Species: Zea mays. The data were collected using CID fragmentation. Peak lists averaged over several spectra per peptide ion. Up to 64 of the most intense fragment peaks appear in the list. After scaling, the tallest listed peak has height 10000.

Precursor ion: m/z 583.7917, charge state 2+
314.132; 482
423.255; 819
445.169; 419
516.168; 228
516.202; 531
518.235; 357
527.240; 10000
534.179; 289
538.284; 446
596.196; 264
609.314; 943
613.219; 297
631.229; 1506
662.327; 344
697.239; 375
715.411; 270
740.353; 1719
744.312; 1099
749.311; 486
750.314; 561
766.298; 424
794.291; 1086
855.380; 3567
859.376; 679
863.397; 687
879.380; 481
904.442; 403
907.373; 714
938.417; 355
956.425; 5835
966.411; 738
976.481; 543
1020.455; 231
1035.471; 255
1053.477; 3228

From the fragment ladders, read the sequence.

The precursor is at m/z 583.7917, its charge is 2+, and its neutral mass is 1165.569 Da.

y series, C-terminal residue first, counted from water plus a proton (19.018):
y 423.255: +404.237 = an unassigned stretch
y 538.284: +115.029 = D
y 609.314: +71.030 = A
y 740.353: +131.039 = M
y 855.380: +115.027 = D
y 956.425: +101.045 = T
y 1053.477: +97.052 = P
Remaining mass between the last y ion and MH+: 113.10 = L/I

b series, read from the N-terminus, starting from a proton (1.007):
b 744.312: +743.305 = an unassigned stretch
b 907.373: +163.061 = Y
b 1020.455: +113.082 = L/I
Last b ion to MH+ minus water: 128.11 = K

The matching peptide is IPTDMADYLK; 1165.569 Da is its calculated mass. The ladders do not distinguish L from I.

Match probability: 99%
Interpreted peaks: 314.132 internal-PTD | 423.255 y3 | 445.169 internal-PTDM | 516.202 internal-PTDMA | 518.235 y9-H2O++ | 527.240 y9++ | 538.284 y4 | 609.314 y5 | 631.229 internal-PTDMAD | 740.353 y6 | 744.312 b7 | 855.380 y7 | 879.380 a8 | 907.373 b8 | 938.417 y8-H2O | 956.425 y8 | 1020.455 b9 | 1035.471 y9-H2O | 1053.477 y9